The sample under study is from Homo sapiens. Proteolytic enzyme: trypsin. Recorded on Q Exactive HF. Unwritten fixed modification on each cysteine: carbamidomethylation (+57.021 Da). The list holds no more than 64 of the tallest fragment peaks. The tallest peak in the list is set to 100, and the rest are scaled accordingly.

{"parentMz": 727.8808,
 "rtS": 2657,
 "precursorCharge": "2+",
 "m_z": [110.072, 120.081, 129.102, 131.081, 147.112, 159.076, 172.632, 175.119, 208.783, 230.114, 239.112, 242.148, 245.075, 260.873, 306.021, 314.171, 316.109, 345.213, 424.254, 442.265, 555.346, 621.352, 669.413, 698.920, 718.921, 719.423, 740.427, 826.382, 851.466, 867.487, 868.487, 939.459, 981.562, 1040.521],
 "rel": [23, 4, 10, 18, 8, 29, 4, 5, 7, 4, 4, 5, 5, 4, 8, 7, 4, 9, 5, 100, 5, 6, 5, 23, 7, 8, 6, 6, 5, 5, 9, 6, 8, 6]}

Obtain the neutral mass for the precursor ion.
With 1.00728 as the proton mass, (m/z − 1.00728) × 2 = 1453.747 Da.

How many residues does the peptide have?
Residues: 14.

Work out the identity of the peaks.
y1 +K	147.112
y3 +PT	345.213
y4 +P	442.265
y5 +L	555.346
y7 +AN	740.427
y8 +Q	868.487
y9 +L	981.562
b2 +SA	159.076
b3 +A	230.114
y1-H2O	129.102
y4-H2O	424.254
y8-NH3	851.466
a2	131.081
internal-LQ	242.148
internal-DE	245.075

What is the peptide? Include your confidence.
SAADELQANLPPTK (0.99)

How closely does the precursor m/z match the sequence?
The theoretical m/z is 727.8779, which gives an error of +4.0 ppm.

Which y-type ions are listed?
y1, y3, y4, y5, y7, y8 and y9.

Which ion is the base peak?
That peak, m/z 442.265, is y4: the last 4 residues (PPTK), charge 1+.